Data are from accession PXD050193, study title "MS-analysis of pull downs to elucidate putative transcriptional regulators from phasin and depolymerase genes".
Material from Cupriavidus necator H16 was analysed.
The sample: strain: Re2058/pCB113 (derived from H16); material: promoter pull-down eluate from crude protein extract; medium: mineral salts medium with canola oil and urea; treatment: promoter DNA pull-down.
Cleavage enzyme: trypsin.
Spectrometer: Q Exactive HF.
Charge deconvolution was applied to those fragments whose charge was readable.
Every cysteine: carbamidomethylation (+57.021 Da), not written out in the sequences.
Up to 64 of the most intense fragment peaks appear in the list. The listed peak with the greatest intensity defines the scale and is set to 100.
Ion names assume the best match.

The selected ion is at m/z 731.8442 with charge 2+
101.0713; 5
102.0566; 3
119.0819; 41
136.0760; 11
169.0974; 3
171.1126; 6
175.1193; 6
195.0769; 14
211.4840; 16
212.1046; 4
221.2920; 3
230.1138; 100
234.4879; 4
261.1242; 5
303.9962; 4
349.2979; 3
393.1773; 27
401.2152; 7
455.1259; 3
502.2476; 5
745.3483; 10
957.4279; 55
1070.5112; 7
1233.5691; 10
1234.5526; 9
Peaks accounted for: 175.1193 (y1), 401.2152 (y3), 745.3483 (y6), 957.4279 (y8), 1070.5112 (y9), 1233.5691 (y10), 230.1138 (b2), 393.1773 (b3), 212.1046 (b2-18), 101.0713 (imm. Q), 102.0566 (imm. E), 136.0760 (imm. Y)
Possible peptides:
1. TQYLPDQSEPER | confident
Modifications: none
Share of listed intensity explained: 68%
Bond coverage: 6 of 11
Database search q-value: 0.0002
Species: Cupriavidus necator